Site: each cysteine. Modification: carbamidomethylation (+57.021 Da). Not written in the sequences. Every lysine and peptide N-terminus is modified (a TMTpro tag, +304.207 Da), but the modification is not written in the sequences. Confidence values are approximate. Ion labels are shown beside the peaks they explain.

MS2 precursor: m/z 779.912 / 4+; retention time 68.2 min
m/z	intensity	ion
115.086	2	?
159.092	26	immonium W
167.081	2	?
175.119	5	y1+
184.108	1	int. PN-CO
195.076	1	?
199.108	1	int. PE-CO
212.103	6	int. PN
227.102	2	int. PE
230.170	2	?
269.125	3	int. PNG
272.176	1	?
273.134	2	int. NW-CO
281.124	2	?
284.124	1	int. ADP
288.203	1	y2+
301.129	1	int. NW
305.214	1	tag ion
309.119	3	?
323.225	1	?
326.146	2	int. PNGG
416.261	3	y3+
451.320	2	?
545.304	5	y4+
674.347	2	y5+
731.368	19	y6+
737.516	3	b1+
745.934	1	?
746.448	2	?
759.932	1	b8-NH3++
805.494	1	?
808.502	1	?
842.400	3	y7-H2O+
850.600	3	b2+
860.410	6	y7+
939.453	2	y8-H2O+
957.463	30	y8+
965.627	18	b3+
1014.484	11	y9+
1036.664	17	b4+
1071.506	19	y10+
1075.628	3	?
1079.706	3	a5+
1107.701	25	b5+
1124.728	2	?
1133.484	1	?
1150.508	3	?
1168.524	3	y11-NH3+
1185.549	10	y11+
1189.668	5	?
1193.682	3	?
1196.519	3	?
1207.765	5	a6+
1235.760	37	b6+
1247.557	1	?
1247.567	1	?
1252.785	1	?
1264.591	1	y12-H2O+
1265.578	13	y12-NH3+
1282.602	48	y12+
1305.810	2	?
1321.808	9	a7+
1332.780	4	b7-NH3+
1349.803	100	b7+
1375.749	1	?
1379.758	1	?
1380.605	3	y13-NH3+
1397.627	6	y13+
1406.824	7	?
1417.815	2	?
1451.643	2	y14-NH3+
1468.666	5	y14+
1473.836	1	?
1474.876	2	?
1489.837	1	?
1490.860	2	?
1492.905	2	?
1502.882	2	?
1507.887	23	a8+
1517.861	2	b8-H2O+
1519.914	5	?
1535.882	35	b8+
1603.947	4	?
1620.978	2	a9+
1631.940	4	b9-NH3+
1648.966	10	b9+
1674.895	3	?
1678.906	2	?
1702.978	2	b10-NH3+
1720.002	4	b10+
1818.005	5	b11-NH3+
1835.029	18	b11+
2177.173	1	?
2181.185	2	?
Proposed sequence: KIDAAQNWLADPNGGPEGEEQIR (confident)
Matched intensity: 87%
Backbone bonds with an ion: 22 of 22
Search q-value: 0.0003
Protein match: Vinculin (Vcl, P85972)
Residues: 387-409
Measured neutral mass: 3115.619 Da
Order not fixed by the main ion series: none

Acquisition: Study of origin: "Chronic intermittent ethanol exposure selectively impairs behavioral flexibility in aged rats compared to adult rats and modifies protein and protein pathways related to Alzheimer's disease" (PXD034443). Species sampled: Rattus norvegicus. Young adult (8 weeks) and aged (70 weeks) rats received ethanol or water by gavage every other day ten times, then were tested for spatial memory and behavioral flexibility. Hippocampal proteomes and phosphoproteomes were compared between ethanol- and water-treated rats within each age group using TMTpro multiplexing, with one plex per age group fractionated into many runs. Recorded for this sample: material: hippocampus; time: aged (70 weeks old at start); tmt mix: ethanol gavage and water gavage rats; fraction: 2. The digest was prepared with trypsin. Recorded on Q Exactive HF.